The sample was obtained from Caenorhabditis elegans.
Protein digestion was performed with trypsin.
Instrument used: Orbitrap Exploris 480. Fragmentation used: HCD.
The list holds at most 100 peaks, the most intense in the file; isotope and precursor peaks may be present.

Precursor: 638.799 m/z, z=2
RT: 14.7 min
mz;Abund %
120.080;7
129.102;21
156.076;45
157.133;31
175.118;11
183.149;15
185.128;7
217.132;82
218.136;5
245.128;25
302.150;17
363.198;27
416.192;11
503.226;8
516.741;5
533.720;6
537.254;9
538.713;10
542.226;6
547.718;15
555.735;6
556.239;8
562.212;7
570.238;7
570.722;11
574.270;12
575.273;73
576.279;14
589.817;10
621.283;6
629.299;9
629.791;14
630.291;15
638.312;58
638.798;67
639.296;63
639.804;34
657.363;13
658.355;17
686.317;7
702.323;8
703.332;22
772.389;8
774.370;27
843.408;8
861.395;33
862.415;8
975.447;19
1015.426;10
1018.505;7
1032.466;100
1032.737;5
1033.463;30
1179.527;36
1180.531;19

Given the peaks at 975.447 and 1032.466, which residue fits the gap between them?
A gap of 57.019 fits glycine (G), residue mass 57.021.

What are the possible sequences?
PFGNSAQPDSTR (0.99)

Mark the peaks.
y(10) at 1032.466, a(2) at 217.132, y(5) at 575.273, precursor++ at 638.798, precursor++ M+1 at 639.296, y(11) at 1179.527, y(8) at 861.395, y(10) M+1 at 1033.463, y(7) at 774.370, y(3) at 363.198, b(2) at 245.128, y(6) at 703.332, y(9) at 975.447, y(11) M+1 at 1180.531, b(3) at 302.150, precursor-NH3++ at 630.291, precursor-H2O++ at 629.791, y(5) M+1 at 576.279, b(6) at 574.270, b(4) at 416.192, y(1) at 175.118, y(10)-NH3 at 1015.426, y(8)-H2O at 843.408, b(6)-H2O at 556.239, b(7) at 702.323, b(5) at 503.226, y(6)-NH3 at 686.317, F immonium at 120.080, a(2) M+1 at 218.136, y(10)++ at 516.741

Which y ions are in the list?
y1, y3, y5, y6, y7, y8, y9, y10 and y11.

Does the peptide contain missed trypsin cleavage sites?
None present.

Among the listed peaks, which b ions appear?
b2, b3, b4, b5, b6 and b7.